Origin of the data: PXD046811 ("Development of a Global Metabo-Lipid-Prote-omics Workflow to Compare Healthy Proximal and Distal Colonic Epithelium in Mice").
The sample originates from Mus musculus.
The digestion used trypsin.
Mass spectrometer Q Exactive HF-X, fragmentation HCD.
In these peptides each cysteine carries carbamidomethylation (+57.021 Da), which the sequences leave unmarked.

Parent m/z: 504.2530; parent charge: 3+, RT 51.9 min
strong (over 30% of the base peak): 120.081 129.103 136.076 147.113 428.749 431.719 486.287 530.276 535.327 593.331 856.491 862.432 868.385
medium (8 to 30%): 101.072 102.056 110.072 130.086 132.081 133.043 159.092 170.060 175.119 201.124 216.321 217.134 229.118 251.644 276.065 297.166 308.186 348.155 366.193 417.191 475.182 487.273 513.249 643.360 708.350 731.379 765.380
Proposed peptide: CKQLICDPSYVK, 0.99
Intensity explained: 44%; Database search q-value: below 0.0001; From protein: Rab GDP dissociation inhibitor beta (Gdi2, Q61598); Location: 277-288; Order not fixed by the main ion series: C1-Q3, P8-V11
Fragment matches:
- y1 +K, 147.11
- y5, 593.33
- y5^2, 297.17
- y6 +D, 708.35
- y7 +C, 868.39
- b3 +CKQ, 417.19
- b4 +L, 530.28
- b5 +I, 643.36
- y1-H2O, 129.10
- y1-NH3, 130.09
- b4-NH3, 513.25
- a1, 133.04
- PSY internal, 348.16
- immonium Q, 101.07
- immonium Y, 136.08